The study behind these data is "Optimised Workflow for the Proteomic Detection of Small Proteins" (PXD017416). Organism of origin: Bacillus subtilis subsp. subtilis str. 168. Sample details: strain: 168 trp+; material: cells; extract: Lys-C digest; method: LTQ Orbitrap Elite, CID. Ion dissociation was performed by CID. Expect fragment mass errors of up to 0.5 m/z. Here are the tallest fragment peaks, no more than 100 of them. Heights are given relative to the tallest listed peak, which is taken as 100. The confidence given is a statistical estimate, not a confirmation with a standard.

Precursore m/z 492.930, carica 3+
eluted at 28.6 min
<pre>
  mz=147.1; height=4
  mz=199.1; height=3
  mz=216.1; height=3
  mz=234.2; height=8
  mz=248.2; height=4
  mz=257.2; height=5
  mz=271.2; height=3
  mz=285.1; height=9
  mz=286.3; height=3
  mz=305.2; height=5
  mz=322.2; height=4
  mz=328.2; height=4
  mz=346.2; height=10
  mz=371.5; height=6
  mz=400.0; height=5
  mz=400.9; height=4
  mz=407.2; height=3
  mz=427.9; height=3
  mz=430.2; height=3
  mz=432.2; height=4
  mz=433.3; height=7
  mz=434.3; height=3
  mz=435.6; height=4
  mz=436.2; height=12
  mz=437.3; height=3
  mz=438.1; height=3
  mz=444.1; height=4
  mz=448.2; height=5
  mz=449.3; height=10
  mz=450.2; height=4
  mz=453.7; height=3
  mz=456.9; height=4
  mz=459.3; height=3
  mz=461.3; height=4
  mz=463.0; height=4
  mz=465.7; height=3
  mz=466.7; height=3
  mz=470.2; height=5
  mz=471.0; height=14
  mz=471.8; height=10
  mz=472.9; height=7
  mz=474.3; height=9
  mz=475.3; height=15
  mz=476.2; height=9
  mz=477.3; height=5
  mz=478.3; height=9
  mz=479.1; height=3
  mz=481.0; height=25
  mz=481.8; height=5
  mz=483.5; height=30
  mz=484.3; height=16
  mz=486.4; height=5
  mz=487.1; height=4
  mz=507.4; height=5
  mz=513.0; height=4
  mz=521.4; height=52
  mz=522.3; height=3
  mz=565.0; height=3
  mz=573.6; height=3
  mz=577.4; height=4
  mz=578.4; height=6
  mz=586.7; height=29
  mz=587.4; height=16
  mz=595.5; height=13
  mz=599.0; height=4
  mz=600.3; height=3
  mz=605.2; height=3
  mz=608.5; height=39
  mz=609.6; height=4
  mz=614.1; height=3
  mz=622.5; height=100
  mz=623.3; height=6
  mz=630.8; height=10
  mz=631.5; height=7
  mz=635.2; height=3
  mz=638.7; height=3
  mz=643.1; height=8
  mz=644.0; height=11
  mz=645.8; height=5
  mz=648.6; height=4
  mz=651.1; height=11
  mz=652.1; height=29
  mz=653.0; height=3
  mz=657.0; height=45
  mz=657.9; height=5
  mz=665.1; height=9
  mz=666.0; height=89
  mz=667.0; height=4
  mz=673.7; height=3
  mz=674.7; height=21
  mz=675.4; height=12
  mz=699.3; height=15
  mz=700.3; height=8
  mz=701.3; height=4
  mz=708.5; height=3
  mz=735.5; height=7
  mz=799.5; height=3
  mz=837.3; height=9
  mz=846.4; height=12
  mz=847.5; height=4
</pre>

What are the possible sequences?
MRGQIRGLEMASK 99%

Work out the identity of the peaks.
147.1 is y1; 234.2 is y2; 305.2 is y3; 436.2 is y4; 437.3 is y4 13C; 521.4 is b9^2+; 595.5 is y11^2+; 622.5 is b11^2+; 657.0 is b12-H2O^2+; 666.0 is b12^2+; 735.5 is y7; 799.5 is b7